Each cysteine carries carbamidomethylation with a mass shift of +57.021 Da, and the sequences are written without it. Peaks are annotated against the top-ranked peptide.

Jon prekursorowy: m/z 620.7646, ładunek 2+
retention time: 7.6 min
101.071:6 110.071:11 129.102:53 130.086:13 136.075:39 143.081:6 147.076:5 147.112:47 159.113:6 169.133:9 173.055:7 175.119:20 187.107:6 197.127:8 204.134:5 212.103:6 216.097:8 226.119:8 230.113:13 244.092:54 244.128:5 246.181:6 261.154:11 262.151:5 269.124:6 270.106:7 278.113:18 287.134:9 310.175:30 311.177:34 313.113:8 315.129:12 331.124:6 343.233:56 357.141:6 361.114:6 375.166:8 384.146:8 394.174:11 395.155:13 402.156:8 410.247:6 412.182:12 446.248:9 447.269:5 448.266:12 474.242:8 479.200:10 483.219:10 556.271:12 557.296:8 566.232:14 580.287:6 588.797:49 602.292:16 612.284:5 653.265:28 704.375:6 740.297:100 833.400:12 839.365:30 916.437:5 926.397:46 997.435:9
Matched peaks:
y1+ +R 175.12
y4+ +GSC 479.20
y5+ +S 566.23
y6+ +S 653.27
y7+ +S 740.30
y8+ +V 839.37
y9+ +S 926.40
y10+ +A 997.44
b2+ +GD 173.06
b3+ +A 244.09
b4+ +A 315.13
b5+ +S 402.16
b5-H2O+ 384.15
b6-H2O+ 483.22
a3+ 216.10
a4+ 287.13
int(AAS-H2O) 212.10
int(AAS) 230.11
Top candidate: GDAASVSSSGSCR
Confidence: 0.99
Molecular formula: C45H77N17O22S
Calculated mass: 1239.5150 Da
Precursor mass error: -0.3 ppm
Intensity explained: 38%
Cleavages seen: 9 of 12
Source protein: Glutamine--fructose-6-phosphate aminotransferase [isomerizing] 1 (GFAT1, Q9LIP9)
Protein positions: 617-629
Organism: Arabidopsis thaliana

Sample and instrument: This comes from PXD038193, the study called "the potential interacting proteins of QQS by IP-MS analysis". The analysed material came from Arabidopsis thaliana. Recorded for this sample: material: anthers; time: flower stage 12-15; genotype: QQS overexpression (35S:QQS-GFP); extract: anti-GFP immunoprecipitation. The digesting enzyme was trypsin. How were the spectra acquired? On LTQ, using HCD.